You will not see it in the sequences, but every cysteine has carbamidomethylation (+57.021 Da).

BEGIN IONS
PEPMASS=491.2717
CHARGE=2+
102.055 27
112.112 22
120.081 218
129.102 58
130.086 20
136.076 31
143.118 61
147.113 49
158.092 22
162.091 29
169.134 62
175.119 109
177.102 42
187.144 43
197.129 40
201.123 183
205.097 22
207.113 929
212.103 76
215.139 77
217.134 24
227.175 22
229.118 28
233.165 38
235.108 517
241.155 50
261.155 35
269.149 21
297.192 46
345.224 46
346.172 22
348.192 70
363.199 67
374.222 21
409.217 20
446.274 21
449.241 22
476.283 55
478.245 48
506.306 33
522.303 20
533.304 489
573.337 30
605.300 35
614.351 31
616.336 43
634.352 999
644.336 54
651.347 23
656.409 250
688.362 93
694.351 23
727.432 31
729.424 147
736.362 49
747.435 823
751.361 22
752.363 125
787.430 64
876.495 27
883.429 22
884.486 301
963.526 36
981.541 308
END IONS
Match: SFLTGLTSR (secure, 99%)
Monoisotopic mass: 980.5291 Da | Precursor mass error: -0.3 ppm | Measured neutral mass: 980.529 Da
What each peak is: y6 634.352, a2 207.113, y7 747.435, b2 235.108, y5 533.304, p 981.541, immonium F 120.081, y7-H2O 729.424, y1 175.119, int. LT 215.139, b3 348.192, y3 363.199, y4 476.283, int. LT-CO 187.144, y6-H2O 616.336, int. LT-H2O 197.129, y8-H2O 876.495, b4 449.241, y3-NH3 346.172, y1-NH3 158.092, y7 2+ 374.222

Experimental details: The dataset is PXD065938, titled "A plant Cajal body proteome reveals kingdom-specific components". Material from Nicotiana benthamiana was analysed. Experimental condition: material: leaf nuclear fractions and isolated Cajal bodies; extract: fluorescence-activated sorted nuclei and particles, crosslink reversed; method: label-free, Orbitrap Exploris 480, top20 HCD; pooled peak list. For digestion, trypsin was used. Note that fragments of known charge are reported as if singly charged.